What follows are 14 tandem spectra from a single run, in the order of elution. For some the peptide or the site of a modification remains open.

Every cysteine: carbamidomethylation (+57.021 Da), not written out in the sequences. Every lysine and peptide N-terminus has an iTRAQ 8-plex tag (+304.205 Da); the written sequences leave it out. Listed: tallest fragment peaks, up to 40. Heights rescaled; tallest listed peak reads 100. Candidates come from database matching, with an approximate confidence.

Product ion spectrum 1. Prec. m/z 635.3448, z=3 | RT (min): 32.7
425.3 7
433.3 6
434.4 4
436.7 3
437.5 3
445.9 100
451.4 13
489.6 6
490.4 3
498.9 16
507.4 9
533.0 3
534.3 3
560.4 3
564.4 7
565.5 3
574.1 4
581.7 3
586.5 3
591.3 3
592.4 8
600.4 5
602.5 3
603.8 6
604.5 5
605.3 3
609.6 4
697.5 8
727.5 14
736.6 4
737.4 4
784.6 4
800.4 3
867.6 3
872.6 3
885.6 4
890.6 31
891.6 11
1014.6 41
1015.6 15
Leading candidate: QTYSTEPN[Deamidated]NLK
Certainty: 55%
Runners-up: QTYSTEPNN[Deamidated]LK, 40%
Peaks accounted for (best match): 451.4 y1, 564.4 y2, 890.6 y5, 445.9 y5^2, 736.6 y10^2, 534.3 b2, 697.5 b3, 784.6 b4, 885.6 b5, 1014.6 b6, 498.9 b6-18^2, 727.5 b10^2 or y10-18^2, 565.5 y2 13C, 891.6 y5 13C, 1015.6 b6 13C

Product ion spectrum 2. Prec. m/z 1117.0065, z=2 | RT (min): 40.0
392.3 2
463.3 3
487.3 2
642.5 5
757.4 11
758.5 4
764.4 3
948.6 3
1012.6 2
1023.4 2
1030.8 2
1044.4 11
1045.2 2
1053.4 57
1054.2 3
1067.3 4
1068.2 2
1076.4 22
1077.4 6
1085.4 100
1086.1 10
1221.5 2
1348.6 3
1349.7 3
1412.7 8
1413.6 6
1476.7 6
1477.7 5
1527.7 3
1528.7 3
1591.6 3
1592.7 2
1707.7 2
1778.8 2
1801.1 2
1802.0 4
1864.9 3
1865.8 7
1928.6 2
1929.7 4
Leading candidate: SAYDSTM[Dioxidation]ETM[Oxidation]NYAQIR
Certainty: 40%
Peaks accounted for: 487.3 y4, 764.4 y6, 1012.6 y8, 392.3 b1, 463.3 b2, 1221.5 b8, 1928.6 b14-17

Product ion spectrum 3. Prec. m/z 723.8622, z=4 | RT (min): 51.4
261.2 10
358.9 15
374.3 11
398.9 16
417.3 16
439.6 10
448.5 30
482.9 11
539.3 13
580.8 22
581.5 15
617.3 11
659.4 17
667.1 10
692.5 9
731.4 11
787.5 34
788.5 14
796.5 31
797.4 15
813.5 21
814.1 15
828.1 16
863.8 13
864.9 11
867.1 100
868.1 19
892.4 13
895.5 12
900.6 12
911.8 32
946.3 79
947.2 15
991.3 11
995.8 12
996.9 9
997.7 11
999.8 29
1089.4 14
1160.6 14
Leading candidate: none found

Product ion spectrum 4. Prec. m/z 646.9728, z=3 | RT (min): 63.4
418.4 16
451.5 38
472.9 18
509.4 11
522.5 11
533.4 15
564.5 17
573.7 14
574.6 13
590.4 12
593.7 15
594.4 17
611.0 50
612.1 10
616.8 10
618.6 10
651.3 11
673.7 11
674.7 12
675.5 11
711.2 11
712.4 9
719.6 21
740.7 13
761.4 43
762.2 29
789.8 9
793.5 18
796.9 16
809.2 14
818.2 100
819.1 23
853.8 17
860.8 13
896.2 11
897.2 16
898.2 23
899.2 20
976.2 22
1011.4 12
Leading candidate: LTAEFEEAQSTACR plus a sodium ion in place of a proton (+21.982 Da), site not determined
Certainty: 35%
Peaks accounted for: 594.4 y5, 793.5 y7, 611.0 y10^2, 711.2 y12^2, 761.4 y13^2, 418.4 b1, 590.4 b3, 719.6 b4, 673.7 b9^2

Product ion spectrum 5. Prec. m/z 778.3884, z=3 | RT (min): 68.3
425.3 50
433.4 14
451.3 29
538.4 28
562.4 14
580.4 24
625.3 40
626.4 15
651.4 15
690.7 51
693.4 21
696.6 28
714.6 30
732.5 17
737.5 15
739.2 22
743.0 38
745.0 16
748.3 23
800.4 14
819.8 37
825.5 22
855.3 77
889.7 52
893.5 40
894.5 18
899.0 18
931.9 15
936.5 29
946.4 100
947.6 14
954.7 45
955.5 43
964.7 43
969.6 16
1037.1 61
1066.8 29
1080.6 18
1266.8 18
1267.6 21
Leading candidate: QW[Dioxidation]LEASSQLEEASIYSR
Certainty: 85%
Formula: C94[13C]7H157N26[15N]O36; Monoisotopic mass: 2332.1490 Da; Error: -2.4 ppm; Bonds covered: 11 of 16; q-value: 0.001; Order not fixed by the main ion series: L3-E4, S6-Q8, Y15-R17
Peaks accounted for: 425.3 y3, 538.4 y4, 625.3 y5, 696.6 y6, 825.5 y7, 433.4 b1, 651.4 b2, 893.5 b4, 964.7 b5, 1266.8 b8, 690.7 b9^2, 819.8 b11^2, 855.3 b12^2, 889.7 b13-18^2, 954.7 y8 or b14^2, 626.4 y5 13C, 894.5 b4 13C

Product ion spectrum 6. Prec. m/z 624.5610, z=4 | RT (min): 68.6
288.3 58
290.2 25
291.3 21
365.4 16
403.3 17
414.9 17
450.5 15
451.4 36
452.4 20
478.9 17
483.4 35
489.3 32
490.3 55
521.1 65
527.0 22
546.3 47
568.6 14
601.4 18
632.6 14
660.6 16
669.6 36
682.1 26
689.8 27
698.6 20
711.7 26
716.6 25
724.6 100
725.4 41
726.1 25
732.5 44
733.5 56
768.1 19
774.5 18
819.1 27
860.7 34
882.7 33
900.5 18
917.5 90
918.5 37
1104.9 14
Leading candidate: unassigned

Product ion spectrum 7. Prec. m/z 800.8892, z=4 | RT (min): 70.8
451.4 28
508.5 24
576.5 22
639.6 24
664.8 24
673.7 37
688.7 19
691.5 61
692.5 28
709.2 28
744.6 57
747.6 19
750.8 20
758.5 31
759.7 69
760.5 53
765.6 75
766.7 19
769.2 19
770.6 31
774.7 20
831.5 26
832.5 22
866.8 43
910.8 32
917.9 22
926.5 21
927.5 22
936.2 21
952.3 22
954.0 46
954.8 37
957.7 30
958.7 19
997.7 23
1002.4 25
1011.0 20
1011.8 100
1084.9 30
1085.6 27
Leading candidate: not identified

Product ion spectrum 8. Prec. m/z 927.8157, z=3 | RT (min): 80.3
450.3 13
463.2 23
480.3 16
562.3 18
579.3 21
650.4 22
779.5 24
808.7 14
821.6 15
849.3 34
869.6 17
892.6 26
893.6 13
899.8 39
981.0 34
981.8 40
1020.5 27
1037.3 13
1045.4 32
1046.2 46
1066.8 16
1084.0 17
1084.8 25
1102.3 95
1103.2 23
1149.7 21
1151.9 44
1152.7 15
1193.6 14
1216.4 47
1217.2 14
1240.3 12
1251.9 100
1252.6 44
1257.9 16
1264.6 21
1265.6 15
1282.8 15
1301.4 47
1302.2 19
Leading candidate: no confident match

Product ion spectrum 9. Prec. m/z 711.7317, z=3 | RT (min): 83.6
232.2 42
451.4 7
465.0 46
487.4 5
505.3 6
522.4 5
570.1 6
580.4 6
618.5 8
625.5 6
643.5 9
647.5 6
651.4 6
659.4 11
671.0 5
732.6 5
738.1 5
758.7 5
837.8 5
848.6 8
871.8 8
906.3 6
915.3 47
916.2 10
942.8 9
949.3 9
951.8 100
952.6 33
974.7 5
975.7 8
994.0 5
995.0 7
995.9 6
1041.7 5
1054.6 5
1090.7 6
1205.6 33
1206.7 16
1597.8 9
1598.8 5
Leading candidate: SLLTEIEDLRAQIN[Deamidated]GR
Certainty: 99%
Formula: C84[13C]7H157N26[15N]O31; Monoisotopic mass: 2132.1744 Da; Error: -0.5 ppm; Bonds covered: 9 of 15; Order not fixed by the main ion series: T4-E5, I6-E7, L9-R10, A11-Q12, I13-N14, G15-R16
Peaks accounted for: 232.2 y2, 659.4 y6, 465.0 y8^2, 522.4 y9^2, 643.5 y11^2, 758.7 y13^2, 871.8 y15^2, 505.3 b2, 618.5 b3, 848.6 b5, 1090.7 b7, 1205.6 b8, 738.1 b10^2, 837.8 b12^2, 951.8 b14^2, 487.4 b2-18, 942.8 b14-18^2, 1206.7 b8 13C

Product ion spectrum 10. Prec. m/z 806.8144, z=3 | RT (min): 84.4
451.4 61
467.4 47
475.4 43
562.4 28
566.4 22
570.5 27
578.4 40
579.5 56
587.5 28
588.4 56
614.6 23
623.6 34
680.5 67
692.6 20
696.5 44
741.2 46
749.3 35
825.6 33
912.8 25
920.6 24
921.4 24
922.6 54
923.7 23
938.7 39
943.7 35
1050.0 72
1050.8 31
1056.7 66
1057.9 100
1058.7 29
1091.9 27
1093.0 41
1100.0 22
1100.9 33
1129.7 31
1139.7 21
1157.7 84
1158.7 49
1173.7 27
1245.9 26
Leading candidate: unassigned

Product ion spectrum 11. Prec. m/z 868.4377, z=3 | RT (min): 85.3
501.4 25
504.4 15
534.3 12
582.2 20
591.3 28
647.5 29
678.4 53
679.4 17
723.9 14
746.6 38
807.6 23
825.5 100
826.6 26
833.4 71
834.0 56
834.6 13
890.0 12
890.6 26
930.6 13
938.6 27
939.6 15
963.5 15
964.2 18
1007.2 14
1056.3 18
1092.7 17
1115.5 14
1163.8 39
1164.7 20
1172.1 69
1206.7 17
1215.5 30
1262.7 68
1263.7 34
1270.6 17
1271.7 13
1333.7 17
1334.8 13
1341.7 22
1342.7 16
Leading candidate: TQIVDCAAVANW[Dioxidation]IFSSELSR
Certainty: 90%
Formula: C106[13C]7H179N30[15N]O37S; Monoisotopic mass: 2602.3004 Da; Error: -3.5 ppm; Bonds covered: 14 of 19; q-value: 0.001; Order not fixed by the main ion series: T1-Q2, D5-A7, N11-W12, L18-S19
Peaks accounted for: 504.4 y4, 591.3 y5, 678.4 y6, 825.5 y7, 938.6 y8, 1270.6 y10, 1341.7 y11, 534.3 b2, 647.5 b3, 746.6 b4, 1092.7 b7, 1163.8 b8, 1262.7 b9, 1333.7 b10, 833.4 b12^2, 890.0 b13^2, 963.5 b14^2, 1007.2 b15^2, 1115.5 b17^2, 1215.5 b19^2, 679.4 y6 13C, 826.6 y7 13C, 939.6 y8 13C, 1164.7 b8 13C, 1263.7 b9 13C, 1271.7 y10 13C, 1334.8 b10 13C, 1342.7 y11 13C

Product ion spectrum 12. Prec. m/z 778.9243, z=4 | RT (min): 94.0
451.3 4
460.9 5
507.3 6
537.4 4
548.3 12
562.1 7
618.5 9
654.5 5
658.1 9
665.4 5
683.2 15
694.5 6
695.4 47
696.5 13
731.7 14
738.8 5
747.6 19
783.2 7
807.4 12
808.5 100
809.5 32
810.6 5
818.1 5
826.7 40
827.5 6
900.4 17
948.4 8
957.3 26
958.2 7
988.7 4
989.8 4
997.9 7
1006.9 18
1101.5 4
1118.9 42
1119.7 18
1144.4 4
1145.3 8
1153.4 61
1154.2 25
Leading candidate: no peptide assigned

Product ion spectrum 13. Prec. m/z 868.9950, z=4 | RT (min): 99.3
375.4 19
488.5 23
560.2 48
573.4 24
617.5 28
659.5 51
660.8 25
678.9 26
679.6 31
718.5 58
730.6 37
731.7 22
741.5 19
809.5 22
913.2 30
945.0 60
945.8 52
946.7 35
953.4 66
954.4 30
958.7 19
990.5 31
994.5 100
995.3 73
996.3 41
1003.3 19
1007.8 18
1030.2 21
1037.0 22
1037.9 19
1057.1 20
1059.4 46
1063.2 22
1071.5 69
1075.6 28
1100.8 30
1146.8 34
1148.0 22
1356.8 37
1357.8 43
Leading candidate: unidentified

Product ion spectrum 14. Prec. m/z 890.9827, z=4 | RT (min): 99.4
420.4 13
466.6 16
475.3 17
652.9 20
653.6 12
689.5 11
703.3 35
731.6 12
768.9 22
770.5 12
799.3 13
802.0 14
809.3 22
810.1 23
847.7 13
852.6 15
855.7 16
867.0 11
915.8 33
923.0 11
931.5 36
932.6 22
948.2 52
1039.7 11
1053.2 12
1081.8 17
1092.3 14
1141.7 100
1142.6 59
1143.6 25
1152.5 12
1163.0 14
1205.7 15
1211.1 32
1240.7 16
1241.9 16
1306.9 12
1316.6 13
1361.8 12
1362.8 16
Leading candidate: SAAVQLIW[Dioxidation]VVSQLYPESIVPIPSSNEEIR
Certainty: 35%
Peaks accounted for: 931.5 y8, 466.6 y8^2, 1141.7 y10, 1240.7 y11, 915.8 y16^2, 1205.7 b8, 810.1 b12^2, 948.2 b14^2, 1211.1 b19^2, 1152.5 b18-18^2, 1306.9 b21-18^2, 932.6 y8 13C, 1142.6 y10 13C

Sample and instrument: Sampled organism(s): Rattus rattus. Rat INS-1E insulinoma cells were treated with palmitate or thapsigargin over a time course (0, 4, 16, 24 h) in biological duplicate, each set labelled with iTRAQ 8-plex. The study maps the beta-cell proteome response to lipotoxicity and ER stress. The sample: material: INS-1E insulinoma cells; strain: INS-1E. Cleaved with trypsin. Note that the data were acquired on LTQ Orbitrap Velos with CID fragmentation. Fragment masses are of low resolution, good to about 0.5 m/z.